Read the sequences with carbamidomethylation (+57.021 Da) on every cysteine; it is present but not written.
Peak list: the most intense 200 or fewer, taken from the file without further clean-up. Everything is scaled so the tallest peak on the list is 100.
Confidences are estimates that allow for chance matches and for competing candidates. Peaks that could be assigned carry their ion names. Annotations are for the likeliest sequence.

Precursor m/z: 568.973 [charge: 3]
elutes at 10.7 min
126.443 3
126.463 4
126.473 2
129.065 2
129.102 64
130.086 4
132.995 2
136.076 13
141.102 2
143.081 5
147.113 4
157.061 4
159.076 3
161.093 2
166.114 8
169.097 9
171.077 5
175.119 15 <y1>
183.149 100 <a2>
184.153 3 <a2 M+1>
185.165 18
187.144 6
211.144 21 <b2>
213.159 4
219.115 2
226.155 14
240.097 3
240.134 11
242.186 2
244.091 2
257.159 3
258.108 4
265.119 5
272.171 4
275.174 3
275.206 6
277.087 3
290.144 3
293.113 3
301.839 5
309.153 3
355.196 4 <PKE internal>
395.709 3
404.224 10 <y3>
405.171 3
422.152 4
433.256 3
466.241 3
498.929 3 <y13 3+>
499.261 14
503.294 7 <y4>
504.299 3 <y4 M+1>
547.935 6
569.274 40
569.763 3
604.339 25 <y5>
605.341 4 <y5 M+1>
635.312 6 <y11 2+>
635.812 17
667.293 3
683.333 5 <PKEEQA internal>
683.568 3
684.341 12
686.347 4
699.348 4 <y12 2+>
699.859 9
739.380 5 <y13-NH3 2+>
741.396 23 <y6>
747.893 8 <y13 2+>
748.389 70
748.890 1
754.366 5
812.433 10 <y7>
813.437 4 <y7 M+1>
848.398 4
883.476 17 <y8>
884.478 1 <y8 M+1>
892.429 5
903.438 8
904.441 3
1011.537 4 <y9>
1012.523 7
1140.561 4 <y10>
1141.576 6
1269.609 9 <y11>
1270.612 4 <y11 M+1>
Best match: PIPKEEQAAHTVTQR
Assignment confidence: very high
Mods: none
Formula: C73H121N23O24
Bond coverage: 12 of 14
Taxon: Sordaria macrospora
Order not shown by the fragments: P1-I2, T13-Q14

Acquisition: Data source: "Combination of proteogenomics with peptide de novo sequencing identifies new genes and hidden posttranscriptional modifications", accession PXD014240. The sample under study is from Sordaria macrospora. Experimental condition: strain: R19027 (wild type); genotype: wild type; genome: PRJNA391581; material: mycelium; time: 7 days; medium: BMM liquid medium; method: trypsin digestion, pH 8. The proteins had been digested by trypsin.